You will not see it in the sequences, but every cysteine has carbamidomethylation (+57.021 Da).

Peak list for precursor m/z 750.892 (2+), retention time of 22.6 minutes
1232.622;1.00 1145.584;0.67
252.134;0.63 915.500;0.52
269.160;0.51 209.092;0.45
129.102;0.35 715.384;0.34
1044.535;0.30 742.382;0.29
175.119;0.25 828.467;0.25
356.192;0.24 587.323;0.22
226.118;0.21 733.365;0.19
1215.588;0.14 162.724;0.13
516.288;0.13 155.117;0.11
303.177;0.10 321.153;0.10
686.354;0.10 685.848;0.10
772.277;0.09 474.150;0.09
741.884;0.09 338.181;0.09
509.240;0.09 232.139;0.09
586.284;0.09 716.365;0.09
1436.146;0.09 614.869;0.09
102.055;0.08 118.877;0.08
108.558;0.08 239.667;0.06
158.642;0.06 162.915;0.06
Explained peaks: 102.055: imm. E | 175.119: y1 | 252.134: b2-NH3 | 269.160: b2 | 303.177: y2 | 338.181: b3-H2O | 356.192: b3 | 516.288: y4 | 586.284: b5 | 587.323: y5 | 715.384: y6 | 741.884: prec-H2O^2+ | 742.382: prec-NH3^2+ | 828.467: y7 | 915.500: y8 | 1044.535: y9 | 1145.584: y10 | 1215.588: y11-NH3 | 1232.622: y11
First choice: [+26.0157]-NKSTESLQANVQR
Match confidence: 0.85
Modified residues: an acetaldehyde adduct on the N-terminus
Matched intensity: 69%
Cleavages seen: 10 of 12
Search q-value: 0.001
From protein: Large ribosomal subunit protein eL13 (RPL13, P26373)
Protein positions: 104-116
Residues whose order the peaks leave open: N1-K2, N10-V11

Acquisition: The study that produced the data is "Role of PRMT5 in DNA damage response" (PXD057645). The origin of the sample is Homo sapiens. Cleaved with trypsin. Precursors were fragmented using HCD; instrument: Orbitrap Exploris 240.